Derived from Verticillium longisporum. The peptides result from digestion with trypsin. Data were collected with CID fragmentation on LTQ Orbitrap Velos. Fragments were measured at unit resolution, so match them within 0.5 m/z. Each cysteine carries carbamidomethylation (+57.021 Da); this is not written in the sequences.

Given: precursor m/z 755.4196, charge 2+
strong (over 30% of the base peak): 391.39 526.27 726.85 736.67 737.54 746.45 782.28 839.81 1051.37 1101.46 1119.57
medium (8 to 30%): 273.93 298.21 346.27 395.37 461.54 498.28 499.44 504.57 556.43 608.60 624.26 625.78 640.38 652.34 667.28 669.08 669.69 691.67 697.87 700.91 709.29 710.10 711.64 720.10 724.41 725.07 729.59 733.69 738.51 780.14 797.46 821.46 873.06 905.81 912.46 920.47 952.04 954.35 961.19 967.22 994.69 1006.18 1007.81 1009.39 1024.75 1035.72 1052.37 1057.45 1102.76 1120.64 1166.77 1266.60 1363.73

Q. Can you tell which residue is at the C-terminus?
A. Lysine, i.e. K.

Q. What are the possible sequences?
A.
1. ETLDPSLHLIPFK [confident]

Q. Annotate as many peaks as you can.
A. precursor-H2O++ (746.45) | y3 (391.39) | y9++ (526.27) | b10 (1119.57) | y4 (504.57) | y10 (1166.77) | b10 isotope (1120.64) | b12 (1363.73) | b5 (556.43)

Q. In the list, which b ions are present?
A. b5, b10 and b12.

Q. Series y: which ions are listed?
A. y3, y4, y9 and y10.

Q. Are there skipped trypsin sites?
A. None.

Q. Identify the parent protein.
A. Phosphorylcholine phosphatase (BN1708_003066, A0A0G4L746), residues 120 to 132; it is shared, with other genes numbering 1.